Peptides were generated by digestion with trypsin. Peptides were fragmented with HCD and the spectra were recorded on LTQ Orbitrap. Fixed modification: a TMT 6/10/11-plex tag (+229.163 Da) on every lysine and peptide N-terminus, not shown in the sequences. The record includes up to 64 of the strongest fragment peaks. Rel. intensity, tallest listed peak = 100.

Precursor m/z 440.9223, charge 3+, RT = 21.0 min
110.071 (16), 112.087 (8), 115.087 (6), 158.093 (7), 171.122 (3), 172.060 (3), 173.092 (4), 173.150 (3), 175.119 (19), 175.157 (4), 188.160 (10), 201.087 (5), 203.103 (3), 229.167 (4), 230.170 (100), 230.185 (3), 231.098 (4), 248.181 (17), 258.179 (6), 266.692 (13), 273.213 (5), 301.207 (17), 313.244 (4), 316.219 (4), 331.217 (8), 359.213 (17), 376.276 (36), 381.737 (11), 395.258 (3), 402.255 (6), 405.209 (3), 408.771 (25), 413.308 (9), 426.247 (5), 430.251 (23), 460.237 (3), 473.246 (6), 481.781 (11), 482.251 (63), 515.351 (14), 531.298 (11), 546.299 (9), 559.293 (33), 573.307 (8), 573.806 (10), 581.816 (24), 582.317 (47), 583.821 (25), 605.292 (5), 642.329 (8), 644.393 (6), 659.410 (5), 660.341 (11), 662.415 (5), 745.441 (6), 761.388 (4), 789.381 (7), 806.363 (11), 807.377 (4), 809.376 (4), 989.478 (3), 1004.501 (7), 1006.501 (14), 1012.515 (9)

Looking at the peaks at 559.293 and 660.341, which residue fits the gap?
The gap comes to 101.048. The residue that fits is threonine (T), residue mass 101.048.

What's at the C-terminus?
That is lysine (K).

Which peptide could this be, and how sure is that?
EAETERK, 99%

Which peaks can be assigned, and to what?
230.170 whole tag, 376.276 y1, 559.293 b3, 430.251 b2, 359.213 b1, 515.351 y2-NH3, 266.692 y2²⁺, 531.298 a3, 660.341 b4, 381.737 y4²⁺, 481.781 y6²⁺, 112.087 imm(R-NH3), 331.217 y3²⁺, 642.329 b4-H2O, 789.381 b5, 745.441 y4-NH3, 644.393 y3-NH3, 402.255 a2, 473.246 b6²⁺, 258.179 y2-NH3²⁺, 761.388 a5

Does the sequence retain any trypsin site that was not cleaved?
1 altogether: after R6.

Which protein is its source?
Erlin-1 (ERLIN1, O75477), residues 208 to 214; number of other genes with the same peptide: 1.